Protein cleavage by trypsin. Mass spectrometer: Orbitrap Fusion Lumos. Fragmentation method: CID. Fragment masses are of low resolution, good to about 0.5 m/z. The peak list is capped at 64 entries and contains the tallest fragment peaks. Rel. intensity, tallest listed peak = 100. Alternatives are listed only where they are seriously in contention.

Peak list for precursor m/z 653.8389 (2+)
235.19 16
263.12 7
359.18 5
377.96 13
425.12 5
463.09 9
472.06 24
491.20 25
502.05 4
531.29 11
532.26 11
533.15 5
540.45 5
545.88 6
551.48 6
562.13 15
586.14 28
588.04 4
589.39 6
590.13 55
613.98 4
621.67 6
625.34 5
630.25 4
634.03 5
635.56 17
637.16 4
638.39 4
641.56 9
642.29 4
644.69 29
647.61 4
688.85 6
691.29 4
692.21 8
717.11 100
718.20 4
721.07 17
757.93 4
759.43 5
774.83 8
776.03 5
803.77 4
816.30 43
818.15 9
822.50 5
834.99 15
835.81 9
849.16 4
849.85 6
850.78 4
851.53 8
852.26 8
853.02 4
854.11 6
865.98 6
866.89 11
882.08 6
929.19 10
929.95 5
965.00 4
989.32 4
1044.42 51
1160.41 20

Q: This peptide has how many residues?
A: Residues: 11.

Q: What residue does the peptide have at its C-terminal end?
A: Lysine (K).

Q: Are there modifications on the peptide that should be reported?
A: No, nothing to report.

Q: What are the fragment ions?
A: 472.06 y4 | 586.14 y5 +N | 717.11 y6 +M | 359.18 y6++ | 816.30 y7 +V | 929.19 y8 +L | 1044.42 y9 +D | 263.12 b2 +YV | 377.96 b3 +D | 491.20 b4 +L | 590.13 b5 +V | 721.07 b6 +M | 834.99 b7 +N | 1160.41 b10 +PEV | 818.15 b7-NH3 | 235.19 a2 | 463.09 a4 | 562.13 a5 | 644.69 prec-H2O++ | 718.20 y6 isotope | 835.81 b7 isotope

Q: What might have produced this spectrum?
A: YVDLVMNPEVK (high)